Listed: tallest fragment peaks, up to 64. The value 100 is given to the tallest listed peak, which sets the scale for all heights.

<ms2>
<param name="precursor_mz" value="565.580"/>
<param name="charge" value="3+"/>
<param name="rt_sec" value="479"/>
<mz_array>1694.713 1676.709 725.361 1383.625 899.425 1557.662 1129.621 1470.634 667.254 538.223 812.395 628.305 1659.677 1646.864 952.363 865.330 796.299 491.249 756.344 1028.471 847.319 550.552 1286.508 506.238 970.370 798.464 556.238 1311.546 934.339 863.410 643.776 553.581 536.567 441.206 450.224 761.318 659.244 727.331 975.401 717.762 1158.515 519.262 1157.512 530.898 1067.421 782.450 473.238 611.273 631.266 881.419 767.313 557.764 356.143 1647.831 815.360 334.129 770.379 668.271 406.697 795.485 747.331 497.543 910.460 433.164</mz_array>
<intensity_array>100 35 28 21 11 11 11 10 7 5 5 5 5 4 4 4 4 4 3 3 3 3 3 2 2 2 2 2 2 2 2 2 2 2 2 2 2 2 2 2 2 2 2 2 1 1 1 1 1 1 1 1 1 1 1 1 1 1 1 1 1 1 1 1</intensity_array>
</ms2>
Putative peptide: HSSPEEESSPHQRTS
Confidence: confident, 99%
Matched intensity: 69%
Bond coverage: 11 of 14
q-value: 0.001
Protein's organism: Rattus norvegicus
Assigned peaks: y4 491.25, y5 628.31, y6 725.36, y7 812.40, y7^2 406.70, y8 899.43, y8^2 450.22, y9 1028.47, y10 1157.51, y11^2 643.78, y12 1383.63, y13 1470.63, y14 1557.66, b5 538.22, b6 667.25, b6^2 334.13, b7 796.30, b9 970.37, b10 1067.42, y4-18 473.24, y5-17 611.27, y8-18 881.42, y8-18^2 441.21, b8-18 865.33, b8-18^2 433.16, b9-18 952.36, precursor 1694.71, internal PEE 356.14, internal PEEESS 659.24, y10 13C 1158.52

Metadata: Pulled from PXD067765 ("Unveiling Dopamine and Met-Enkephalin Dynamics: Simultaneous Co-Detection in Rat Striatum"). Sample from Rattus norvegicus. Recorded for this sample: material: striatal slice releasate; extract: C18 microbead capture. Protease: none. Mass spectrometer used: timsTOF Pro 2.